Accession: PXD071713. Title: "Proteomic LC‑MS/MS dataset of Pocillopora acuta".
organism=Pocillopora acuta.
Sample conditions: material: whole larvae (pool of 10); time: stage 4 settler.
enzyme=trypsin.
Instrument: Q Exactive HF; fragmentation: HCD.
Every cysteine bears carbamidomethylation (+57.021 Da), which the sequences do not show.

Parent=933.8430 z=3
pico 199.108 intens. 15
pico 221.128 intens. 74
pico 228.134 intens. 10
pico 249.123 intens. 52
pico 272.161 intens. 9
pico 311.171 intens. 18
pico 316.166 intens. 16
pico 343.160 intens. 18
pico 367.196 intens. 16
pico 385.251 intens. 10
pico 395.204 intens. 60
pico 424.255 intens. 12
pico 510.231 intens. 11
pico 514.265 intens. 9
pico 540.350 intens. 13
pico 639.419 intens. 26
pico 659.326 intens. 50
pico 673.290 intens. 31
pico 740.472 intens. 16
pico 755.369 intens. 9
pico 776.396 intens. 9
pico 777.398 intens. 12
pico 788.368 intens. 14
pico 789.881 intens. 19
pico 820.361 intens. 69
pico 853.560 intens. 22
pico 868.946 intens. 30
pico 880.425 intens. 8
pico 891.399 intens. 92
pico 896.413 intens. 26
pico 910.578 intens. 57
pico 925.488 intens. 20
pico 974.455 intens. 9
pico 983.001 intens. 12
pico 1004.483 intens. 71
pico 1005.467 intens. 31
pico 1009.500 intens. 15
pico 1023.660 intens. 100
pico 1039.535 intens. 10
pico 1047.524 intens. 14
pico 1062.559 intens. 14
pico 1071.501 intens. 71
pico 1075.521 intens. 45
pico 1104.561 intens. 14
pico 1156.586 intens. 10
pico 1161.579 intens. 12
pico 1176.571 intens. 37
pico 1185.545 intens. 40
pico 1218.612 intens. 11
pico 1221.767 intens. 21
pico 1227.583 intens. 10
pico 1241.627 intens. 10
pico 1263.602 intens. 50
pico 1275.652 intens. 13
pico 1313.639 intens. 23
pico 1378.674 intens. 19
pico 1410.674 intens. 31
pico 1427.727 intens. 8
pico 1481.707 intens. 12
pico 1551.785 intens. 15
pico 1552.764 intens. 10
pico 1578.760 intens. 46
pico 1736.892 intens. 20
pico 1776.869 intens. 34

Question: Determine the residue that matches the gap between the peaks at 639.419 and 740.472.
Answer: The two peaks differ by 101.053; this matches threonine (T), residue mass 101.048.

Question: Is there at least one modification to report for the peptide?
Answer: No.

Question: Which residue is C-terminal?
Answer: The residue is arginine (R).

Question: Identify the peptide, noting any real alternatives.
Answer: KVVAAAVTLGIPTPAFSTALAFYDGYR - 99%

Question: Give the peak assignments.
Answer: y3+ at 395.204, y4+ at 510.231, y5+ at 673.290, y6+ at 820.361, y7+ at 891.399, y8+ at 1004.483, y9+ at 1075.521, y10+ at 1176.571, y11+ at 1263.602, y12+ at 1410.674, y13+ at 1481.707, y14+ at 1578.760, y14++ at 789.881, y16+ at 1776.869, b6+ at 540.350, b7+ at 639.419, b8+ at 740.472, b9+ at 853.560, b10+ at 910.578, b11+ at 1023.660, b13+ at 1221.767, y16-NH3++ at 880.425, int PT at 199.108, int AVT at 272.161, int PAF at 316.166, int PTPA at 367.196, int PTPAF at 514.265
Apparently also in the isolation window: TFLNDLEDLPVNIKNPWEPNSWR (3+, m/z 933.14): b2+ at 249.123, y5+ at 659.326, y6+ at 788.368, y7+ at 974.455, y8+ at 1071.501, y9+ at 1185.545, y10+ at 1313.639, y14+ at 1736.892